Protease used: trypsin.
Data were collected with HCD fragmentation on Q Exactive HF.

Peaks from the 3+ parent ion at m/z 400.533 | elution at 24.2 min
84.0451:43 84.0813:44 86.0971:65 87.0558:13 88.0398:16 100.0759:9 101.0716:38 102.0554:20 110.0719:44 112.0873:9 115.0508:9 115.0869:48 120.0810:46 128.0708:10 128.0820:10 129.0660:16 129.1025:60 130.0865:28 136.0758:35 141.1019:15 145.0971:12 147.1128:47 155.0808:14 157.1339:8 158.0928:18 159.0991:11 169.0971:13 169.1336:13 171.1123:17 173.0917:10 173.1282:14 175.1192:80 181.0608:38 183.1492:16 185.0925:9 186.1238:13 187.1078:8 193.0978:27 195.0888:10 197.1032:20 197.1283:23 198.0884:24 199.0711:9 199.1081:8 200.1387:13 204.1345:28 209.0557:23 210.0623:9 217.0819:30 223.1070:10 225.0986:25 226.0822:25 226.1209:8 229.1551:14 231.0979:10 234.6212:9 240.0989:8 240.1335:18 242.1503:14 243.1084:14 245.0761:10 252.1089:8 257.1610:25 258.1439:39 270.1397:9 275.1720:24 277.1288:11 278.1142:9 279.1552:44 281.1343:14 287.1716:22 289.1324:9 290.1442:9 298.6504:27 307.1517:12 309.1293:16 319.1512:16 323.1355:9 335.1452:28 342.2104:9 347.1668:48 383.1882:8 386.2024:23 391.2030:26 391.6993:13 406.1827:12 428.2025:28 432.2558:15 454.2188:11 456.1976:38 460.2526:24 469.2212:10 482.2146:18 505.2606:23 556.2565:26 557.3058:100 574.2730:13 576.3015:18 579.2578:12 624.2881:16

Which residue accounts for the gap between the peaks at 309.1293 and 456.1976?
The interval measures 147.0683 and matches phenylalanine (F), residue mass 147.0684.

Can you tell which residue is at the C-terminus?
Lysine, symbol K.

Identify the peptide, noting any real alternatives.
  GGGHFPAATEQK | 99%

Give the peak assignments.
- 147.1128: y1
- 275.1720: y2
- 505.2606: y4
- 576.3015: y5
- 115.0508: b2
- 309.1293: b4
- 456.1976: b5
- 277.1288: b6++
- 624.2881: b7
- 129.1025: y1-H2O
- 130.0865: y1-NH3
- 257.1610: y2-H2O
- 258.1439: y2-NH3
- 386.2024: y3-H2O
- 87.0558: a2
- 281.1343: a4
- 428.2025: a5
- 84.0451: immonium E-H2O
- 84.0813: immonium K-NH3
- 101.0716: immonium Q
- 102.0554: immonium E
- 110.0719: immonium H
- 120.0810: immonium F

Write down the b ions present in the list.
b2, b4, b5, b6 and b7.

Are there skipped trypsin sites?
Zero missed sites.

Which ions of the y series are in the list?
y1, y2, y4 and y5.

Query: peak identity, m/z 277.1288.
The m/z 277.1288 peak is b6++, meaning the first 6 residues (GGGHFP), charge 2+.